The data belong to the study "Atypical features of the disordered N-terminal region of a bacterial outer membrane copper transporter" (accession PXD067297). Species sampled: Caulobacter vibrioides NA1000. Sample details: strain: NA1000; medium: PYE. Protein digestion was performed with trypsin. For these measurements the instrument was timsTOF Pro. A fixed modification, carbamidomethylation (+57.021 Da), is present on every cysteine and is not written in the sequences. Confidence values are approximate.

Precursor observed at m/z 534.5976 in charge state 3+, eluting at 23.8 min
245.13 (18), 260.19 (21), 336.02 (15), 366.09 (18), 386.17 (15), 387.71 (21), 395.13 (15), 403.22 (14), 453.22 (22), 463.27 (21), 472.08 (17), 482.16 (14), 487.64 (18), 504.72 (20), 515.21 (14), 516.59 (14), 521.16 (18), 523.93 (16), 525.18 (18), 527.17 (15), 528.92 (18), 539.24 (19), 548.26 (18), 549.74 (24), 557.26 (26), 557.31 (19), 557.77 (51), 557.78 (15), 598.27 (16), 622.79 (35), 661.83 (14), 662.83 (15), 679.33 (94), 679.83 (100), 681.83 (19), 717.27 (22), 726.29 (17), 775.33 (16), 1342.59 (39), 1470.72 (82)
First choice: MLLMHSN[+0.9840]NREDIK
Confidence: leaning
Not ruled out: MLLMHSNN[+0.9840]REDIK, doubtful
Same sequence; the site is what is uncertain.
Protein match: Elongation factor G (fusA, B8H414) | Protein positions: 355-367
Fragment annotation, taking the likeliest candidate: 679.83 is y11^2+i, 679.33 is y11^2, 1470.72 is y12, 1342.59 is b11, 622.79 is y10^2, 557.26 is y9^2, 260.19 is y2, 387.71 is y6^2, 528.92 is precursor-NH3^3, 548.26 is y9-H2O^2, 245.13 is b2, 515.21 is int N[+0.9840]NRE